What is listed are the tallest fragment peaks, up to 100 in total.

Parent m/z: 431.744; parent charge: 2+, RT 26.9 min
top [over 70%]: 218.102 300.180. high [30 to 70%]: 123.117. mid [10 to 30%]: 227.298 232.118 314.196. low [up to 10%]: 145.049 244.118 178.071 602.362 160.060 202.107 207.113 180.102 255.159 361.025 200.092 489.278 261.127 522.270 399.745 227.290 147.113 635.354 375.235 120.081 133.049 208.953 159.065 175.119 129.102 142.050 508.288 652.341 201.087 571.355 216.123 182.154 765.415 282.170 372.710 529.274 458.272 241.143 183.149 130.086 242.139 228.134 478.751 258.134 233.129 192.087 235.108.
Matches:
- LM(ox)LSVAGR - 90%
Modifications: oxidation on M2
Monoisotopic mass: 861.4742 Da
Share of listed intensity explained: 5%
Bonds covered: 3 of 7
Protein: Collagen alpha-1(XVI) chain (COL16A1, Q07092)
Location: 171-178
Species: Homo sapiens
Observed mass: 861.473 Da
Explained peaks:
175.12 y1
489.28 y5
602.36 y6
261.13 b2
233.13 a2
399.75 p-64^2

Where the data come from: The sample was obtained from Homo sapiens. Protease for the digest: trypsin. Run on Orbitrap Exploris 480, fragmented with HCD.